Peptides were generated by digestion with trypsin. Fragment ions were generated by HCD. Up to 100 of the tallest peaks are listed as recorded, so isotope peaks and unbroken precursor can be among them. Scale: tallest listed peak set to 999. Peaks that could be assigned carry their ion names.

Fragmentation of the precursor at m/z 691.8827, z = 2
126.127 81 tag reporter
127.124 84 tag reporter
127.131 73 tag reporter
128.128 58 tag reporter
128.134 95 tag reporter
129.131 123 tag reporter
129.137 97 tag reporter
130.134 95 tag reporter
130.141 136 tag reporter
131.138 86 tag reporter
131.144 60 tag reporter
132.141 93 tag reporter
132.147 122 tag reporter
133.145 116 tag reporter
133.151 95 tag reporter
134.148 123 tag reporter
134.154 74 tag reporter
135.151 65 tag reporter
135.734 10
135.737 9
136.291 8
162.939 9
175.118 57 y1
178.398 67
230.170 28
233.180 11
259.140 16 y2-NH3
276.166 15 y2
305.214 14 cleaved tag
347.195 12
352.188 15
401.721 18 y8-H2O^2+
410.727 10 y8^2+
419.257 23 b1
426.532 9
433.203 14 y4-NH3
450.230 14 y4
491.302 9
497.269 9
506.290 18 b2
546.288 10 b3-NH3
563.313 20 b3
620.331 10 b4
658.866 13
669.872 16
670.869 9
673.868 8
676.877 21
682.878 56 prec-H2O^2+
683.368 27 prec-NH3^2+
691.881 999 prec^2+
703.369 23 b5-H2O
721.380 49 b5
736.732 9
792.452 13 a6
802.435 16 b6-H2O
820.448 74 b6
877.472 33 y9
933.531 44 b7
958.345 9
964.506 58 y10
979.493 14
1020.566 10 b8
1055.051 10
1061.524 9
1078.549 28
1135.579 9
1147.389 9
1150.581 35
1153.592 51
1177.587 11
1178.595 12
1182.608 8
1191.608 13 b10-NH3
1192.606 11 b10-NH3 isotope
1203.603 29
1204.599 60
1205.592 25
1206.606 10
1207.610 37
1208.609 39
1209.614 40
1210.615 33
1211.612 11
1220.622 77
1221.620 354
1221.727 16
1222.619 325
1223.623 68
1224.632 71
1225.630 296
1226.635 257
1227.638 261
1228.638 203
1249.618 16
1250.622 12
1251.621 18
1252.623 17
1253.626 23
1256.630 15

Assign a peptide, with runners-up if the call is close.
(+304.21)-NSGGTVLSSTR, near certain, 99%

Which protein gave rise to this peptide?
Congo red hypersensitive protein 2 (UTR2, P32623), residues 124 to 134.

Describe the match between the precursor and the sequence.
Theory gives m/z 691.8816; the error is then +1.6 ppm.

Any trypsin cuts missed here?
No, none.